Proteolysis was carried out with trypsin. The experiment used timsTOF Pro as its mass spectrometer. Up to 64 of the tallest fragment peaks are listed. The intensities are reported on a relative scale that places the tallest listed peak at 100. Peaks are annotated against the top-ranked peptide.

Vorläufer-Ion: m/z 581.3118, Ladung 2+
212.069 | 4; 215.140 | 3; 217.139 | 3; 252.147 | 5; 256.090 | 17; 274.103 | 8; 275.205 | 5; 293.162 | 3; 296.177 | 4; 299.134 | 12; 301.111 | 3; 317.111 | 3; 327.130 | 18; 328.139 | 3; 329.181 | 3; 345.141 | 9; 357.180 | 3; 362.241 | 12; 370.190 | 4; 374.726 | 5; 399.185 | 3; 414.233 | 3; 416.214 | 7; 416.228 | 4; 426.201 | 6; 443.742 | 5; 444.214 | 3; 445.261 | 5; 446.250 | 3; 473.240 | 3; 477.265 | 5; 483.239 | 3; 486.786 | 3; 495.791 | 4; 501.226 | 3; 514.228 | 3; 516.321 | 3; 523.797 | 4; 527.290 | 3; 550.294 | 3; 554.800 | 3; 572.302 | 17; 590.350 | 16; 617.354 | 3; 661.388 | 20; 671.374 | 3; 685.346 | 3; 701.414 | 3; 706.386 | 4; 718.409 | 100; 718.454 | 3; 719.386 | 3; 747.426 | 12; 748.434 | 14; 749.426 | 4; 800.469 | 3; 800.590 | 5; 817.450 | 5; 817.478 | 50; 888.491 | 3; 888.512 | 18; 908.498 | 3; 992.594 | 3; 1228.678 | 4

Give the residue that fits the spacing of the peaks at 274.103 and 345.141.
The gap is 71.038, which matches alanine (A), residue mass 71.037.

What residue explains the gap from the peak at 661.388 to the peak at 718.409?
Gap of 57.021 observed, consistent with residue mass 57.021 for glycine (G).

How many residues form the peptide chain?
It contains 12 residues.

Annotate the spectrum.
mz,ion
275.205,y2+
362.241,y3+
477.265,y4+
590.350,y5+
661.388,y6+
718.409,y7+
817.478,y8+
888.512,y9+
523.797,y11++
274.103,b3+
345.141,b4+
444.214,b5+
501.226,b6+
685.346,b8+
256.090,b3-H2O+
327.130,b4-H2O+
426.201,b5-H2O+
416.214,a5+
572.302,p-H2O++
329.181,internal-GTAV

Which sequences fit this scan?
#1 DGTAVGAIDSKK (confidence 99%)

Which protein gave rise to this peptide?
Citrate synthase (EDS130_LOCUS4864, A0A813PEK1, Adineta ricciae), residues 227 to 238; number of other genes with the same peptide: 5.

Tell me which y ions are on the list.
y2, y3, y4, y5, y6, y7, y8, y9 and y11.